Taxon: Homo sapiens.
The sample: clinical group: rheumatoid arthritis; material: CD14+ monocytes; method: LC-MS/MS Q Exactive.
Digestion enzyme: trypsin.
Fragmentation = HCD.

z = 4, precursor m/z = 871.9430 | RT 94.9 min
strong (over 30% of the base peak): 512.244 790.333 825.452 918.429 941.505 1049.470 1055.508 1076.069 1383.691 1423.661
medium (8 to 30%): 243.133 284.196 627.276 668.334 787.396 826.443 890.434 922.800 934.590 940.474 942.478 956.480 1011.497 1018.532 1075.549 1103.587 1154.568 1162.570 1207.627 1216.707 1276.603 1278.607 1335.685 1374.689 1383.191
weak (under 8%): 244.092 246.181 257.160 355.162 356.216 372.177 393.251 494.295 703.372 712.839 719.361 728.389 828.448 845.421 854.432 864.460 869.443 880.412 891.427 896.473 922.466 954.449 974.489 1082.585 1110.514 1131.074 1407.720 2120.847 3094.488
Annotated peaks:
- b3, 356.216
- LEE internal, 372.177
- y4, 512.244
- y5, 627.276
- b11^2, 668.334
- b6, 719.361
- y6, 790.333
- y14^2, 890.434
- y7, 918.429
- y22^3, 922.466
- y22^3 iso1, 922.800
- y15^2, 954.449
- b16^2, 974.489
- y8, 1049.470
- y9, 1162.570
- b10, 1207.627
- y10, 1276.603
- b11, 1335.685
- y22-NH3^2, 1374.689
- y22^2, 1383.191
- y22^2 iso1, 1383.691
- y11, 1423.661
Ranking:
1) ILEEPHPLMFQKLQDQIFNLMKYDSYSR as its M+1 isotope, probability 90%
PTMs: none | Monoisotopic mass: 3482.7367 Da | Intensity explained: 43% | Observed mass: 3483.743 Da (M+1 peak) | Order not shown by the fragments: I1-E3, E4-H6, P7-F10, K12-L13, D15-Q16, S25-R28